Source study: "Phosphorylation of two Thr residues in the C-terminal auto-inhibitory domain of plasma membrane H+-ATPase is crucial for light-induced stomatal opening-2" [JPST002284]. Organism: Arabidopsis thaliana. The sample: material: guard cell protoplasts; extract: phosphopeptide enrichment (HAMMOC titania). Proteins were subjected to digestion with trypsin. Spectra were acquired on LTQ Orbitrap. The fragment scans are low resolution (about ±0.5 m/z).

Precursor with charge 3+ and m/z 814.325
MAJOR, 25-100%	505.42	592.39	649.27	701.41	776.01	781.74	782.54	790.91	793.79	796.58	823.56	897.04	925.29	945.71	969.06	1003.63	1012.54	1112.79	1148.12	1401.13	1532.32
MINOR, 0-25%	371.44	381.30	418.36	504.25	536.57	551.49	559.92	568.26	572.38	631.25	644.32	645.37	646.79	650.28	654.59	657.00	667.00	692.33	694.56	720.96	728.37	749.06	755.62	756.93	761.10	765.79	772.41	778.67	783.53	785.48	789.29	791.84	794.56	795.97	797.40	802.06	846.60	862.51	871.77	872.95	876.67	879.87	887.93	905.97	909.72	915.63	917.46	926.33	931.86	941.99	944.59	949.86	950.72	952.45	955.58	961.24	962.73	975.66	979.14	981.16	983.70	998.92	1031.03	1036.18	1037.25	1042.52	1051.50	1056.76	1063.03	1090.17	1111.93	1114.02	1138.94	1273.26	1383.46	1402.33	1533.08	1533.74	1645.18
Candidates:
1) VDGS(ph)ESEEETEEMIFGSSEAAK | 0.60
2) VDGSES(ph)EEETEEMIFGSSEAAK | 0.30
3) VDGSESEEET(ph)EEMIFGSSEAAK | 0.10
The doubt is over which residue is modified.
Annotation, assuming the first: 418.36 -> y4, 505.42 -> y5, 592.39 -> y6, 649.27 -> y7, 796.58 -> y8, 568.26 -> b5, 701.41 -> b12++, 1532.32 -> b13, 823.56 -> b14++, 897.04 -> b15++, 925.29 -> b16++, 969.06 -> b17++, 1012.54 -> b18++, 1148.12 -> b21++, 631.25 -> y7-H2O, 1383.46 -> b12-H2O, 887.93 -> b15-H2O++, 1003.63 -> b18-H2O++, 1138.94 -> b21-H2O++, 781.74 -> precursor-H3PO4+++, 650.28 -> y7 M+1, 797.40 -> y8 M+1